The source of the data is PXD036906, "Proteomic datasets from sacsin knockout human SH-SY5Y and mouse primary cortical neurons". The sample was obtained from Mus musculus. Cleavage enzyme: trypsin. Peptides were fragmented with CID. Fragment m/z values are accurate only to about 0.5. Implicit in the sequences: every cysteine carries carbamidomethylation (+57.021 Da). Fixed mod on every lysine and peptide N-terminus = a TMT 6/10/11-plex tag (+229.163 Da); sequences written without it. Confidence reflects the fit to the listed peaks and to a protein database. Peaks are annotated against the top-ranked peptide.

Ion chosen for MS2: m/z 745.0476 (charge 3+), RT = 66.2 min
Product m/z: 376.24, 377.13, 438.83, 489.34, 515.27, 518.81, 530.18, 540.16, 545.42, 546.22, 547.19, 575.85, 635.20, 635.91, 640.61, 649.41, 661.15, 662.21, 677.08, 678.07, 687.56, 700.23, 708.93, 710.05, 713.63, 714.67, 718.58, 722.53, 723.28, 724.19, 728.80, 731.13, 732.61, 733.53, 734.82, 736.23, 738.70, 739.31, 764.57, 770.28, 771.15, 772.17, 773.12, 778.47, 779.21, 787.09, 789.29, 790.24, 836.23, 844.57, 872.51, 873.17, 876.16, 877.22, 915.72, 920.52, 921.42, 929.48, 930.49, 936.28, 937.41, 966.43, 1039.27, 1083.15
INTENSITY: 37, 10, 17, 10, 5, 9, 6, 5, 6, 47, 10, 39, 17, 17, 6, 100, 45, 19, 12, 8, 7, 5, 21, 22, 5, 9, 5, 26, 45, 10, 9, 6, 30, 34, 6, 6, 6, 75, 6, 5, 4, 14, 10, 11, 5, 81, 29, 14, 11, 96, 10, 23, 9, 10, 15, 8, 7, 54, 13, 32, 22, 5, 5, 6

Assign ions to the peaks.
376.24 y1+; 377.13 y1+ isotope; 438.83 b5++; 489.34 y2+; 518.81 b6++; 540.16 b2+; 546.22 y3+; 547.19 y3+ isotope; 575.85 b7++; 649.41 b8++; 661.15 y4+; 662.21 y4+ isotope; 677.08 b3+; 723.28 b9++; 739.31 p-H2O+++; 787.09 b10++; 789.29 y5+; 790.24 y5+ isotope; 844.57 b11++; 873.17 b12++; 876.16 b5+; 929.48 b13++; 936.28 y6+; 937.41 y6+ isotope

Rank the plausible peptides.
YFHAQCNFFQDGLK
Certainty: 99%

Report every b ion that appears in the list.
b2, b3, b5, b6, b7, b8, b9, b10, b11, b12 and b13.

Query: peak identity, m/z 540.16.
m/z 540.16, ion b2+, the first 2 residues (YF), charge 1+.